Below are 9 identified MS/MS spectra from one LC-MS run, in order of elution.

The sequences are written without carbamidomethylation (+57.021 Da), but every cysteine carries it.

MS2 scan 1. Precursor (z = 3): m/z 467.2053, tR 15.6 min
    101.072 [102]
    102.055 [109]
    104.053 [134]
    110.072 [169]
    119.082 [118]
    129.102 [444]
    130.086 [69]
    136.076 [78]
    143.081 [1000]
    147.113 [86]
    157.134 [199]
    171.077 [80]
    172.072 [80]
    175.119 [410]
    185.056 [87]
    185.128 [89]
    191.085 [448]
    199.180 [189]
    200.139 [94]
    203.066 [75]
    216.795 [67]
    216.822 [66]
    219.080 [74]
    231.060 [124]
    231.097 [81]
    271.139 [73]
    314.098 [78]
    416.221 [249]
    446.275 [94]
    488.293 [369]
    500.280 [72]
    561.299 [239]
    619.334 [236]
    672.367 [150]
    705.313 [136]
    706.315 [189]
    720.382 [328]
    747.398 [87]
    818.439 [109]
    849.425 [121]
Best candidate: SMDDTETMGGAKR with an M+1 precursor
Posterior probability: 99%
Calculated mass: 1397.5915 Da; Bond coverage: 6 of 12; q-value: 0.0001; Protein match: DNA binding SAP (EmuJ_001144550, A0A068YFU4); Position in protein: 401-413; Residues the ladder does not order: S1-M2, D3-T5, G9-K12
Explained peaks: 102.06 immonium E, 104.05 immonium M, 175.12 y1, 191.09 a2, 219.08 b2, 488.29 y5, 619.33 y6, 720.38 y7, 849.43 y8

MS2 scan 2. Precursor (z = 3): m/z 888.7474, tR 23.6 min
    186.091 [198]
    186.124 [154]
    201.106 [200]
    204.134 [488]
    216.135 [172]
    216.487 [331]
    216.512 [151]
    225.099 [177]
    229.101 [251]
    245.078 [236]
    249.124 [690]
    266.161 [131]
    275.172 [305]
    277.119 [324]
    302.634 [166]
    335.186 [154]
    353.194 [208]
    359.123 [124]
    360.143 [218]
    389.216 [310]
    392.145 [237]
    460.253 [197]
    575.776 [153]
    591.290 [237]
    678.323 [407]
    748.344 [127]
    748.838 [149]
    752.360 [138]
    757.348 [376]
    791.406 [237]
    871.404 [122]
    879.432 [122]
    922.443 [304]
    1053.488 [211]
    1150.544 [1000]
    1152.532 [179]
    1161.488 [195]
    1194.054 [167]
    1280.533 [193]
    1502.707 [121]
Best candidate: FEDENFNHKHSKPMMLSMANAGK with an M+1 precursor
Posterior probability: 99%
Calculated mass: 2662.2090 Da; Bond coverage: 13 of 22; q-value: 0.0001; Protein match: Peptidyl-prolyl cis-trans isomerase (EmuJ_000920600, A0A068YAK8); Position in protein: 80-102; Residues the ladder does not order: F1-E2, E4-K9, H10-K12, G22-K23
Explained peaks: 186.12 y2-18, 201.11 int(PM-28), 204.13 y2, 216.14 int(SK), 225.10 int(HS), 229.10 int(PM), 245.08 int(ED), 249.12 a2, 266.16 int(HK), 275.17 y3, 277.12 b2, 353.19 int(KHS), 360.14 int(PMM), 389.22 y4, 392.15 b3, 460.25 y5, 575.78 y11^2, 591.29 y6, 678.32 y7, 748.34 b12-18^2, 748.84 b12-17^2, 757.35 b12^2, 791.41 y8, 871.40 b14^2, 922.44 y9, 1053.49 y10, 1150.54 y11, 1161.49 b9, 1194.05 y21^2, 1280.53 b10-18, 1502.71 y14

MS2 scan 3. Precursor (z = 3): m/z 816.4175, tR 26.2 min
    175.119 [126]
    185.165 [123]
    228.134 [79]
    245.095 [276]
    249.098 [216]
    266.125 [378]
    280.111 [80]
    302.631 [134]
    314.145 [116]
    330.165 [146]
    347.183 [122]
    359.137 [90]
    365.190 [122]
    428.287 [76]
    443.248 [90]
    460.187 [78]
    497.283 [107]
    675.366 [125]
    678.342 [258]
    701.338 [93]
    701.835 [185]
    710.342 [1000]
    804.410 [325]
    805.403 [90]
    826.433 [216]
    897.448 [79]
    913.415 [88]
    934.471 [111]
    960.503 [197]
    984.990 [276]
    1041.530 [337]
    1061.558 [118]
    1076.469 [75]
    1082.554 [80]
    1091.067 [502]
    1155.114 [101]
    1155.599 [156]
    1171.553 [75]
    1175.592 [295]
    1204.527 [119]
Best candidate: HQVLTTDIQAHEDRISELNAR with an M+1 precursor
Posterior probability: 90%
Calculated mass: 2445.2360 Da; Bond coverage: 7 of 20; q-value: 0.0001; Protein match: Spectrin alpha actinin (EmuJ_000151600, A0A087VZH0); Position in protein: 1662-1682; Residues the ladder does not order: T6-D7, I8-A20
Explained peaks: 175.12 y1, 249.10 b2-17, 266.13 b2, 330.17 int(TDI), 347.18 b3-18, 365.19 b3, 443.25 int(ISEL), 678.34 b12-18^2, 826.43 y14^2, 934.47 y16^2, 984.99 y17^2, 1041.53 y18^2, 1082.55 y19-17^2, 1091.07 y19^2, 1155.11 y20^2

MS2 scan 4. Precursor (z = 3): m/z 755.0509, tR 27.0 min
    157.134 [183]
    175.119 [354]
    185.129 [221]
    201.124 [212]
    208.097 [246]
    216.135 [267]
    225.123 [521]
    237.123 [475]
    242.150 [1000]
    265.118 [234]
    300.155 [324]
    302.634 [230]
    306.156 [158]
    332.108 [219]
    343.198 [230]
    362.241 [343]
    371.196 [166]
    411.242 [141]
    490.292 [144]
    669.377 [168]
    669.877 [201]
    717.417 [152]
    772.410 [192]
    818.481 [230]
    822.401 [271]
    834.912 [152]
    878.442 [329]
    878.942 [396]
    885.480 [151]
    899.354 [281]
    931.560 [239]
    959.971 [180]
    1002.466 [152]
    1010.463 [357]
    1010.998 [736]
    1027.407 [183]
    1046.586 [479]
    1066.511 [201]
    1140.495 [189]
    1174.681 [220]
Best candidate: LQTYSSEDYKDLTNLQSKK with an M+2 precursor
Posterior probability: 99%
Calculated mass: 2260.1223 Da; Bond coverage: 9 of 18; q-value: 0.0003; Protein match: Spectrin alpha actinin (EmuJ_000151600, A0A087VZH0); Position in protein: 80-98; Residues the ladder does not order: L1-Q2, S5-D8, T13-Q16, S17-K19
Explained peaks: 225.12 b2-17, 242.15 b2, 332.11 int(SED), 343.20 b3, 362.24 y3, 669.38 y11^2, 669.88 y11^2 iso1, 818.48 y7, 878.44 y15^2, 878.94 y15^2 iso1, 931.56 y8, 959.97 y16^2, 1046.59 y9, 1174.68 y10

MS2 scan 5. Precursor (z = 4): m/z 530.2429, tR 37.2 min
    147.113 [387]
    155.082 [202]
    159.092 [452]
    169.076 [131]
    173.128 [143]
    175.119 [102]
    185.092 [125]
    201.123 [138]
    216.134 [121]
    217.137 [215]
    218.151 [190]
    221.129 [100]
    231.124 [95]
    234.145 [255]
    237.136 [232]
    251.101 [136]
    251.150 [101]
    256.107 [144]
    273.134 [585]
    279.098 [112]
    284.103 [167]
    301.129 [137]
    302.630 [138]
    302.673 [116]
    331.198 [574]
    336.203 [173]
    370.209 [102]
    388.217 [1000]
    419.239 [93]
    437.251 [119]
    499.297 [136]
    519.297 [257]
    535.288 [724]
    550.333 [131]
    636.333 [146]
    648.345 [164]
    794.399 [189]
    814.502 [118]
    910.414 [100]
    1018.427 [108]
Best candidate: NWDDMKHLYDYTFGPSK with an M+1 precursor
Posterior probability: 90%
Calculated mass: 2115.9360 Da; Bond coverage: 7 of 16; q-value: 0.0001; Protein match: Actin protein 2 B (EmuJ_000801400, A0A068YDY9); Position in protein: 83-99; Residues the ladder does not order: N1-W2, D3-Y11
Explained peaks: 147.11 y1, 155.08 int(GP), 159.09 immonium W, 185.09 int(PS), 216.13 y2-18, 234.15 y2, 251.10 int(YD-28), 251.15 int(HL), 273.13 a2, 279.10 int(YD), 284.10 b2-17, 301.13 b2, 331.20 y3, 370.21 y4-18, 388.22 y4, 535.29 y5, 636.33 y6

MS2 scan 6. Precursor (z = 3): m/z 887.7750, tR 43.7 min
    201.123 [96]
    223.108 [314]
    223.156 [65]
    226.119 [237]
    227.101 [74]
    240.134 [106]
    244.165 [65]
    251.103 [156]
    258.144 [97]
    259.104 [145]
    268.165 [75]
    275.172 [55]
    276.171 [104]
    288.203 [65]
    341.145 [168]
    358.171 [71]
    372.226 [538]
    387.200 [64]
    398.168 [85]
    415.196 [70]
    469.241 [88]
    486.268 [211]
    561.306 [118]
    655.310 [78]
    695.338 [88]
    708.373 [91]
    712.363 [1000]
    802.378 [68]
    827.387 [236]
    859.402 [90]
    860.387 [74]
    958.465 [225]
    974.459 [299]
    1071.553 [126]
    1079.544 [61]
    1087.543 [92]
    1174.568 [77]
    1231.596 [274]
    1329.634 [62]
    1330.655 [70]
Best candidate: SYFKEFGVLSGNVGSLFDPENPQK with an M+2 precursor
Posterior probability: 99%
Calculated mass: 2658.2966 Da; Bond coverage: 17 of 23; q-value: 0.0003; Protein match: Gelsolin (EmuJ_000882300, A0A068Y9I0); Position in protein: 132-155; Residues the ladder does not order: S1-Y2, K4-E5, S10-N12, P19-E20, Q23-K24
Explained peaks: 201.12 int(LS), 223.11 a2, 226.12 int(PQ), 227.10 int(PE), 251.10 b2, 258.14 y2-17, 259.10 int(SGN), 275.17 y2, 276.17 int(FK), 341.15 int(PEN), 358.17 int(SGNV), 372.23 y3, 398.17 b3, 469.24 y4-17, 486.27 y4, 655.31 b5, 695.34 y6-17, 712.36 y6, 802.38 b6, 827.39 y7, 859.40 b7, 958.47 b8, 974.46 y8, 1071.55 b9, 1087.54 y9, 1174.57 y10, 1231.60 y11, 1330.66 y12

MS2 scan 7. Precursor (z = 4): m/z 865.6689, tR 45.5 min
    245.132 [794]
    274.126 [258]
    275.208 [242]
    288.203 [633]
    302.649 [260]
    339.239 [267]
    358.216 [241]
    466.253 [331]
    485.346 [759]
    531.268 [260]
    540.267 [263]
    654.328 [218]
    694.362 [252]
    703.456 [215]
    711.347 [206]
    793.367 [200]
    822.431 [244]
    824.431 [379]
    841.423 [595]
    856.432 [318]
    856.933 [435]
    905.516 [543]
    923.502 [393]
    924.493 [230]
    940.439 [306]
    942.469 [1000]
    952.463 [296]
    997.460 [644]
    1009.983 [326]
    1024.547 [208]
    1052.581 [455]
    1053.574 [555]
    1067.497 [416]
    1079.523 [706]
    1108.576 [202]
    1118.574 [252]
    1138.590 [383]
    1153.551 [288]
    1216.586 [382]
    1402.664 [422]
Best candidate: YPIEHGIVTNWDDM(ox)EKIWHHTFYNELR
Posterior probability: 90%
Calculated mass: 3458.6142 Da; Bond coverage: 7 of 26; Residues the ladder does not order: Y1-E15, K16-I17, F22-E25, L26-R27
Explained peaks: 288.20 y2, 531.27 y8-18^2, 540.27 y8^2, 822.43 y12^2, 841.42 y6, 942.47 y7, 1079.52 y8, 1216.59 y9, 1402.66 y10

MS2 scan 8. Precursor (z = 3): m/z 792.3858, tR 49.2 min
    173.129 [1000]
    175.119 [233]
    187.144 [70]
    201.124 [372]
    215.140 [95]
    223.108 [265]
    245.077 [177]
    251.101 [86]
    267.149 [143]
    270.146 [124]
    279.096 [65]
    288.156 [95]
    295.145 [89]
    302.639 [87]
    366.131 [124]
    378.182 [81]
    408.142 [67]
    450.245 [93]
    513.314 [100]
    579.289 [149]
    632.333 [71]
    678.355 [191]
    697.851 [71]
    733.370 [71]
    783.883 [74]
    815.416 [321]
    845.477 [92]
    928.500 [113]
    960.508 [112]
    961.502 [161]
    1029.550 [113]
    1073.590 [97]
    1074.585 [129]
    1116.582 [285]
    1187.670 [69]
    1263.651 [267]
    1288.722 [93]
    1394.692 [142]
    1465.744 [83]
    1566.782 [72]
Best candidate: SLSYDELTAMFSTLHVEFQR with an M+1 precursor
Posterior probability: 99%
Calculated mass: 2373.1311 Da; Bond coverage: 14 of 19; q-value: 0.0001; Protein match: Uncharacterized protein (EmuJ_000547800, A0A068Y4P3); Position in protein: 203-222; Residues the ladder does not order: S1-L2, Y4-L7, F18-Q19
Explained peaks: 173.13 a2, 175.12 y1, 187.14 int(LT-28), 201.12 b2, 215.14 int(LT), 245.08 int(DE), 270.15 b3-18, 279.10 int(YD), 288.16 b3, 366.13 int(SYD), 408.14 int(YDE), 450.25 y3, 579.29 y4, 632.33 y10^2, 678.36 y5, 697.85 y11^2, 733.37 y12^2, 783.88 y13^2, 815.42 y6, 928.50 y7, 1029.55 y8, 1116.58 y9, 1263.65 y10, 1394.69 y11, 1465.74 y12, 1566.78 y13

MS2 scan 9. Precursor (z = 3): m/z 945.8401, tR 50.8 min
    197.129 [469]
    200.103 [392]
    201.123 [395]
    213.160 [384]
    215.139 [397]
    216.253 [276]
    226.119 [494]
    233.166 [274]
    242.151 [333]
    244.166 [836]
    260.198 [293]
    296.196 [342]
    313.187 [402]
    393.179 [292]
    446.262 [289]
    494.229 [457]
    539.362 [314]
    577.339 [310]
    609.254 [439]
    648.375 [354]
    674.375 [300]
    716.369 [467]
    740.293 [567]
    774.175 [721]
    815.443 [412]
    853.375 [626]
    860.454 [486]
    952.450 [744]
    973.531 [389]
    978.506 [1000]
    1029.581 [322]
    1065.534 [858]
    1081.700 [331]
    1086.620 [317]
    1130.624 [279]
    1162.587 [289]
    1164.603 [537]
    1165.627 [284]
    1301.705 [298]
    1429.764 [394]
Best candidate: KSTFIAGPQVTLADLQVIVLMDTMDK with an M+1 precursor
Posterior probability: 98%
Calculated mass: 2833.4969 Da; Bond coverage: 13 of 25; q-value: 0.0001; Protein match: Prostaglandin H2 D isomerase (EmuJ_000459050, A0A068Y500); Position in protein: 148-173; Residues the ladder does not order: K1-I5, G7-V10, L12-D14, L15-Q16, M24-K26
Explained peaks: 226.12 int(AGP), 242.15 int(IAG), 393.18 y3, 494.23 y4, 577.34 b5, 609.25 y5, 648.38 b6, 740.29 y6, 853.38 y7, 952.45 y8, 1029.58 b10, 1065.53 y9, 1130.62 b11, 1164.60 y10, 1301.71 y24-17^2, 1429.76 b14

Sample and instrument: Material from Echinococcus multilocularis was analysed. Experimental condition: material: metacestode vesicle tissue; method: nanoLC C18, Q Exactive, data-dependent label-free. Peptides were produced with trypsin as the protease. MS/MS fragmentation: HCD.